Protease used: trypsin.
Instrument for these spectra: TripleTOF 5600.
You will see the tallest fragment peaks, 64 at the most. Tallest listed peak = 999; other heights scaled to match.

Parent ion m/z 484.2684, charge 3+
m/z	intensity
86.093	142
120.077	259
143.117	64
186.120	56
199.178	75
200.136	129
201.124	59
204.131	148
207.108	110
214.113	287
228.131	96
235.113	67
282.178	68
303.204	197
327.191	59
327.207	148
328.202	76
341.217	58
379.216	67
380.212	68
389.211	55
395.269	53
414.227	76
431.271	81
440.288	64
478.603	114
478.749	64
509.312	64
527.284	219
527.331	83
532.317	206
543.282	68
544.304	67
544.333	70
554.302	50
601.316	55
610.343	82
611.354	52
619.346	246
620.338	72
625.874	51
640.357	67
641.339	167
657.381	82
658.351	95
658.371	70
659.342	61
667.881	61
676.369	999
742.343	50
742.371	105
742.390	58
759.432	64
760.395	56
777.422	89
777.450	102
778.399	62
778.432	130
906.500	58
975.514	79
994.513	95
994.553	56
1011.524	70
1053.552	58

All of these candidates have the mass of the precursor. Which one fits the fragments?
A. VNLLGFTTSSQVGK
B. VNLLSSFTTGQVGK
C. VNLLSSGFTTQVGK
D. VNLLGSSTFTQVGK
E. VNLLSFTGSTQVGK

VNLLSFTGSTQVGK (E).

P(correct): 0.99
Fragment annotation:
204.131 y2
303.204 y3
327.207 b3
380.212 y8-H2O++
389.211 y8++
414.227 y4-NH3
431.271 y4
440.288 b4
478.603 precursor-NH3+++
509.312 b5-H2O
527.331 b5
532.317 y5
554.302 y11-NH3++
610.343 y12-H2O++
619.346 y6
658.351 y7-H2O
659.342 y7-NH3
676.369 y7
760.395 y8-NH3
777.422 y8
1011.524 y10